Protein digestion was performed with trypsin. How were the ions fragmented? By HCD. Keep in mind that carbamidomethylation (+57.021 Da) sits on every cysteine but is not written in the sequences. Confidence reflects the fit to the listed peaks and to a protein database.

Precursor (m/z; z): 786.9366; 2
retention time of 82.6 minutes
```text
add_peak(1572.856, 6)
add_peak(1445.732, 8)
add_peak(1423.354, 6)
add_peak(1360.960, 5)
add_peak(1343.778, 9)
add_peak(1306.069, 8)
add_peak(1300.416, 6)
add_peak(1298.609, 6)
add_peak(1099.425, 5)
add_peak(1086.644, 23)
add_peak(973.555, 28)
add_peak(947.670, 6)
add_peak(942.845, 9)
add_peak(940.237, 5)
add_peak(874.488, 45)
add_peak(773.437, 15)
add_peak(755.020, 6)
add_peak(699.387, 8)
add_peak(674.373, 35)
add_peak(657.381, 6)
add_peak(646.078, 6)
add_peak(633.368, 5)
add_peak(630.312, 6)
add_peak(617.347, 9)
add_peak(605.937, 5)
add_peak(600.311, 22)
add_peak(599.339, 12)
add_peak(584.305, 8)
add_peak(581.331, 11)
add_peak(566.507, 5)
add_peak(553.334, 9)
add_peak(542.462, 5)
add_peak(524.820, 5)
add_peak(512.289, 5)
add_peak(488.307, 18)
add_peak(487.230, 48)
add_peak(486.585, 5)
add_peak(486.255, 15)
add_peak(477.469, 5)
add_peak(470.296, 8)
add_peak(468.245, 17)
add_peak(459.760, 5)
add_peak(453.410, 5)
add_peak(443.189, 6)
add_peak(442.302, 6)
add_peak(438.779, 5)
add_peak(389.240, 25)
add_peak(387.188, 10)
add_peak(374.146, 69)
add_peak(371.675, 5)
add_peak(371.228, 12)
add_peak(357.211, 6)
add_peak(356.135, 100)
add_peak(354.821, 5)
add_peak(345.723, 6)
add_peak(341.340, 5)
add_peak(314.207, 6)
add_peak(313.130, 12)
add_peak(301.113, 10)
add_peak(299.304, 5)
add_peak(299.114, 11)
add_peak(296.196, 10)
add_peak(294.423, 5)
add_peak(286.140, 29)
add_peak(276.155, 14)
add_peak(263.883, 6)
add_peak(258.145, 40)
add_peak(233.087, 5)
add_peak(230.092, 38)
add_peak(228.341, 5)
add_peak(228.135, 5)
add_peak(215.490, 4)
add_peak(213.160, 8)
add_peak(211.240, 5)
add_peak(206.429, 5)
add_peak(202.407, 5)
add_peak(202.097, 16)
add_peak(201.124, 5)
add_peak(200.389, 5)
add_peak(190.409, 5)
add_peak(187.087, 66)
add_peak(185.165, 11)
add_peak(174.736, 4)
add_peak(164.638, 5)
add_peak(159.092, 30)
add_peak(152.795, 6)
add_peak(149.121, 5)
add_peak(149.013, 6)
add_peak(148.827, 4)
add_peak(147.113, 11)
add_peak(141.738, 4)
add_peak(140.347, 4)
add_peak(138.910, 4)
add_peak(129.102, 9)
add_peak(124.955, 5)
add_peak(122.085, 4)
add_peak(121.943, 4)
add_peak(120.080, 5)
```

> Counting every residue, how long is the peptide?
The peptide is 14 residues long.

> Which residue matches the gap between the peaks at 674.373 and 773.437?
The spacing comes out at 99.064. That corresponds to valine (V), residue mass 99.068.

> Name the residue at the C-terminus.
Lysine, symbol K.

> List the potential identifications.
(carb)-WSGLLVTVGEVLEK
Reliability: 99%

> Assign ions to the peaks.
y1-18 129.10, y1 147.11, W immonium 159.09, int. LV-28 185.17, int. VT 201.12, a1 202.10, int. LV 213.16, b1 230.09, y2-18 258.15, y2 276.16, int. VGE 286.14, int. LVT-18 296.20, b2-18 299.11, int. LVT 314.21, b3-18 356.14, int. VTVG 357.21, y3-18 371.23, b3 374.15, int. TVGE 387.19, y3 389.24, y4-18 470.30, b4 487.23, y4 488.31, y5-18 599.34, b5 600.31, y5 617.35, y6 674.37, b6 699.39, y7 773.44, y8 874.49, y9 973.56, y10 1086.64, y13 1343.78, prec 1572.86

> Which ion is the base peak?
The m/z 356.135 peak is b3-18, meaning the first 3 residues (WSG), charge 1+ after loss of water.